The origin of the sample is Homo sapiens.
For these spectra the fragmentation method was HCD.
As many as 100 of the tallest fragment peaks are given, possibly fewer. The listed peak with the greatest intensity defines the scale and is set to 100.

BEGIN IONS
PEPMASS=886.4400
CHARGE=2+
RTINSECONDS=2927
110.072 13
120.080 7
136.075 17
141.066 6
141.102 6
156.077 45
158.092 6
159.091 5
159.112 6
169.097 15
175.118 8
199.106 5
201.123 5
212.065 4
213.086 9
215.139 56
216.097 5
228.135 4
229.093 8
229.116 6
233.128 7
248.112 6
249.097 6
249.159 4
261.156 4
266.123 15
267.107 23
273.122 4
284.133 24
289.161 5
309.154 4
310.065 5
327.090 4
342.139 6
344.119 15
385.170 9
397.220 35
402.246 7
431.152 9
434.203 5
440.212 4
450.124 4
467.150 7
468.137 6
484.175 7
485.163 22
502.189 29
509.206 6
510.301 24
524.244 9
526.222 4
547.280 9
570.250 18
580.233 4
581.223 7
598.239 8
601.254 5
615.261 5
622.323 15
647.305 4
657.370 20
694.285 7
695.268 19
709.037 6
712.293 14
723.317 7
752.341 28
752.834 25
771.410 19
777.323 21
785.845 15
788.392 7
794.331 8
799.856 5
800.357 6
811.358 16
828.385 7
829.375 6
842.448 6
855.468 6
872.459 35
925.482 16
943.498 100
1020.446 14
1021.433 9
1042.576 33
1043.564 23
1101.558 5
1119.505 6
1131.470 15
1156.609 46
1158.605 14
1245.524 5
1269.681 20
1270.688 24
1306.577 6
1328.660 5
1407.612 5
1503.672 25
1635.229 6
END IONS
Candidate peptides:
1) ASNNDLNVATNFLLQH as its M+1 isotope, probability 90%
Calculated mass: 1769.8697 Da
Protein: Ubiquitin-associated domain-containing protein 2 (UBAC2, Q8NBM4)
Protein positions: 329-344
Order taken from the database: A1-N3, N4-D5
Fragment assignments:
* 943.50 = y8
* 1156.61 = y10
* 156.08 = y1
* 397.22 = y3
* 872.46 = y7
* 1042.58 = y9
* 502.19 = b5
* 510.30 = y4
* 1270.69 = y11 M+1
* 284.13 = y2
* 267.11 = y2-NH3
* 485.16 = b5-NH3
* 657.37 = y5
* 1269.68 = y11
* 771.41 = y6
* 925.48 = y8-H2O
* 811.36 = b8-NH3
* 344.12 = internal NND
* 266.12 = y2-H2O
* 712.29 = b7-NH3
* 110.07 = imm. H
* 431.15 = internal SNND
* 229.09 = internal NN
* 598.24 = b6-NH3
* 484.18 = b5-H2O
* 828.39 = b8
* 120.08 = imm. F
* 229.12 = internal DL
* 141.07 = b2-H2O
* 216.10 = internal TN
* 201.12 = internal DL-CO
* 434.20 = internal ATNF
* 228.14 = internal LN
* 273.12 = b3